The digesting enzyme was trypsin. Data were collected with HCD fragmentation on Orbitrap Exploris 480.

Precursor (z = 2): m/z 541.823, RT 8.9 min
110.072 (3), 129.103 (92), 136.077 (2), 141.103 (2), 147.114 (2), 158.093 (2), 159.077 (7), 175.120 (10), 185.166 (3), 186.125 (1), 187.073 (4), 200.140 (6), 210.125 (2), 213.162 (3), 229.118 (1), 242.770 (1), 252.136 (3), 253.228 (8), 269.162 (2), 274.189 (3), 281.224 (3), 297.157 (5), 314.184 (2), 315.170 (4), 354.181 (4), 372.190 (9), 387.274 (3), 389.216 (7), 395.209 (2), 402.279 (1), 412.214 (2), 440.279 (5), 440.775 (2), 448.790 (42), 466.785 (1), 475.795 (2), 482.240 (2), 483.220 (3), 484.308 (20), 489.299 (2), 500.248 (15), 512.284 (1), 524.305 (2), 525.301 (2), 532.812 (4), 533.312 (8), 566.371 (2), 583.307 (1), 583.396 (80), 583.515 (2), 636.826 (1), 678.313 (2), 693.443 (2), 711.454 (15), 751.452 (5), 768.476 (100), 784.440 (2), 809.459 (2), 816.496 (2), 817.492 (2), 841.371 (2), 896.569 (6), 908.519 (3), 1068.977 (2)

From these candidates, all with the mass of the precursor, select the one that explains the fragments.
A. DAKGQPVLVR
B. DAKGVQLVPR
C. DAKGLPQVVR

A (DAKGQPVLVR). Totals of matched b and y ions: 15 for A, 10 for B and 12 for C.

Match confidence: 99%
Ion assignments:
175.12 y(1)
274.19 y(2)
387.27 y(3)
583.40 y(5)
711.45 y(6)
768.48 y(7)
896.57 y(8)
448.79 y(8)^2+
484.31 y(9)^2+
187.07 b(2)
315.17 b(3)
372.19 b(4)
500.25 b(5)
809.46 b(8)
908.52 b(9)
158.09 y(1)-17
566.37 y(5)-17
751.45 y(7)-17
440.28 y(8)-17^2+
475.80 y(9)-17^2+
297.16 b(3)-18
354.18 b(4)-18
482.24 b(5)-18
483.22 b(5)-17
159.08 a(2)
532.81 prec-18^2+
533.31 prec-17^2+
185.17 internal VL-28
186.13 internal KG
200.14 internal AK
213.16 internal VL
314.18 internal KGQ